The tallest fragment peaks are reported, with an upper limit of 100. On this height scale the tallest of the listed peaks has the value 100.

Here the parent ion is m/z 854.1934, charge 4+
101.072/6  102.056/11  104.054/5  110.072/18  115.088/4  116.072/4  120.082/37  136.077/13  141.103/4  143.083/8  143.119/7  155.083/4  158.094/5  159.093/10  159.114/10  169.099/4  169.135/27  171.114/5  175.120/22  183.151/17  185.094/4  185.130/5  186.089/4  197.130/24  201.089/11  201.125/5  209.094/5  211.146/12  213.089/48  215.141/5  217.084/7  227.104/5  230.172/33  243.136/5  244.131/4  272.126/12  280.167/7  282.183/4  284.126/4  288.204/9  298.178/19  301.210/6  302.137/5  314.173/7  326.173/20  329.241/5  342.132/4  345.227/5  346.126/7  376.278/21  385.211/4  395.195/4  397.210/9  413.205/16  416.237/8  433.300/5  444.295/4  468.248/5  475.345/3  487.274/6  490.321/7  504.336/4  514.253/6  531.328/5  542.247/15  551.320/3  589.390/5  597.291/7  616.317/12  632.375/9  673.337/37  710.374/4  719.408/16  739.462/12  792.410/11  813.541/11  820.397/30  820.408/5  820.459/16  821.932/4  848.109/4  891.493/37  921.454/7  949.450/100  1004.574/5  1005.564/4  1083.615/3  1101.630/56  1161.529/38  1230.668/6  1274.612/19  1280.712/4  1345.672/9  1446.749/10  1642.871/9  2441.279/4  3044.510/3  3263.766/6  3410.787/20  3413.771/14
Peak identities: {"102.056": "imm. E", "115.088": "int AA-CO", "120.082": "imm. F", "143.083": "int AA", "143.119": "int GL-CO", "158.094": "y(1)-NH3", "169.135": "int PV-CO", "171.114": "int GL", "175.120": "y(1)", "183.151": "int IP-CO", "185.094": "int PD-CO", "185.130": "int LA", "197.130": "int PV", "201.089": "int AE", "201.125": "int VT", "209.094": "int EP-H2O", "211.146": "int IP", "213.089": "int PD", "215.141": "int EL-CO", "217.084": "int TD", "227.104": "int EP", "230.172": "intact tag", "243.136": "int EL", "244.131": "int SVG", "272.126": "int AAE", "280.167": "int PVT-H2O", "282.183": "int PIA", "288.204": "y(2)", "298.178": "int PVT", "301.210": "b(1)", "314.173": "int AEL", "326.173": "int PDL", "342.132": "int EPD", "345.227": "y(3)", "346.126": "int TDE", "385.211": "int LAAE", "397.210": "int PDLA", "413.205": "int PVTD", "416.237": "b(2)", "444.295": "y(4)", "468.248": "int PDLAA", "487.274": "b(3)", "531.328": "y(5)", "542.247": "int PVTDE", "551.320": "y(11)++", "597.291": "int PDLAAE", "616.317": "b(4)", "632.375": "y(6)", "673.337": "b(5)", "719.408": "y(7)", "792.410": "a(6)", "820.408": "b(6)", "820.459": "y(8)", "821.932": "y(16)++", "891.493": "y(9)", "921.454": "a(7)", "949.450": "b(7)", "1004.574": "y(10)", "1083.615": "y(11)-H2O", "1101.630": "y(11)", "1161.529": "b(9)", "1230.668": "y(12)", "1274.612": "b(10)", "1446.749": "y(14)", "1642.871": "y(16)", "3413.771": "precursor"}
What it could be:
1. [TMT6plex]-ADAEGFEPDLAAELIPVTDEPIATSTSVGLR (0.99)
Molecular formula: C147[13C]4H242N35[15N]O53
Calculated mass: 3412.7453 Da
Mass error: -0.2 ppm
Explained intensity: 78%
Backbone bonds with an ion: 23 of 30
Protein: RNA polymerase sigma factor RpoS (rpoS, Q0K953)
Residues whose order the peaks leave open: P8-D9, A11-I15, P16-V17, T18-D19

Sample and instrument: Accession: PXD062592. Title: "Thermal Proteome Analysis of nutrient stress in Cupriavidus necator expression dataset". The sample originates from Cupriavidus necator H16. Sample conditions: strain: H16; material: cells. Protease: trypsin. Recorded on Q Exactive. Fragments with a clear isotope pattern were recalculated as singly charged ions.